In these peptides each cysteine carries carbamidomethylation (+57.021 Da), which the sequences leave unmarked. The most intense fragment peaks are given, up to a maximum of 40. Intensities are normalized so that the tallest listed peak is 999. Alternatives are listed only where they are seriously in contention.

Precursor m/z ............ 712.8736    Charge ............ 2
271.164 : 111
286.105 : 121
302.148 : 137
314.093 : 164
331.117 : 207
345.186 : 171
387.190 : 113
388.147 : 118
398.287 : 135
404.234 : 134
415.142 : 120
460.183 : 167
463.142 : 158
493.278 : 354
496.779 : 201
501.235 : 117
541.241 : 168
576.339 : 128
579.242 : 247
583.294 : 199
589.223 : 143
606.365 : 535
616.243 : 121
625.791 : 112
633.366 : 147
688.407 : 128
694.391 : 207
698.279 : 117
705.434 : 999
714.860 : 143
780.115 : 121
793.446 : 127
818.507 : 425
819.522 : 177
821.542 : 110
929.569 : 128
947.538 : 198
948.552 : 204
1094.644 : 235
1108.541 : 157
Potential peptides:
  SNEFEIVLAQFK, probability 0.99
Mods: none
Chemical formula: C66H101N15O20
Mass error: -1.5 ppm
Protein: Nesprin-2 (Syne2, Q6ZWQ0)
Taxon: Mus musculus
Precursor neutral mass: 1423.733 Da
Annotation: 493.278 y4, 606.365 y5 +L, 705.434 y6 +V, 818.507 y7 +I, 947.538 y8 +E, 1094.644 y9 +F, 404.234 y3-H2O, 688.407 y6-NH3, 314.093 b3-NH3, 460.183 b4-H2O, 589.223 b5-H2O

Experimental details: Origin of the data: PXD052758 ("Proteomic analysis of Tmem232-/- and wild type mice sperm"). The sample was taken from Mus musculus. Recorded for this sample: material: sperm from caudal epididymis; time: 8 weeks old; multiplexed genotypes: Tmem232 knockout and wild type. Cleaved with trypsin. The instrument was timsTOF Pro. The software merged each recognised isotope cluster into one peak at charge 1.